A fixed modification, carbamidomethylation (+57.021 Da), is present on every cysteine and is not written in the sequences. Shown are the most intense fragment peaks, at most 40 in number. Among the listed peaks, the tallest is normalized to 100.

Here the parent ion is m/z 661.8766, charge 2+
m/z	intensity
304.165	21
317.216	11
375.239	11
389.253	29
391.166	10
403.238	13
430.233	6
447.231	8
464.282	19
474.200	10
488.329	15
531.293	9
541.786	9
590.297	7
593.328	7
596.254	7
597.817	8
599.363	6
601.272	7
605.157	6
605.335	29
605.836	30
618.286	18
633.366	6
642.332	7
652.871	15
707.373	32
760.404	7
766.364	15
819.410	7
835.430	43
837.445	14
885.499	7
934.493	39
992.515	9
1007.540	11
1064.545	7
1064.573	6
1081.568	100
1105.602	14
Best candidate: LKFVQNEFVAK (confidence 0.99)
Mods: none
Elemental formula: C63H99N15O16
Mass error: -0.6 ppm
Explained intensity: 65%
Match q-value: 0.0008
Termini: one end was not made by the enzyme
Residues whose order the peaks leave open: A10-K11
Marked peaks: y3 (317.216) | internal KFV (375.239) | b3 (389.253) | b7^2+ (430.233) | y4 (464.282) | b4 (488.329) | y5 (593.328) | b5-NH3 (599.363) | y10^2+ (605.335) | y10^2+ iso1 (605.836) | parent-H2O^2+ (652.871) | y6 (707.373) | y7 (835.430) | y8 (934.493) | y9-NH3 (1064.545) | y9 (1081.568) | b9 (1105.602)

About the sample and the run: Derived from Flavobacterium johnsoniae. The sample: medium: CYE medium. Cleaved with trypsin. Instrument for these spectra: timsTOF Pro.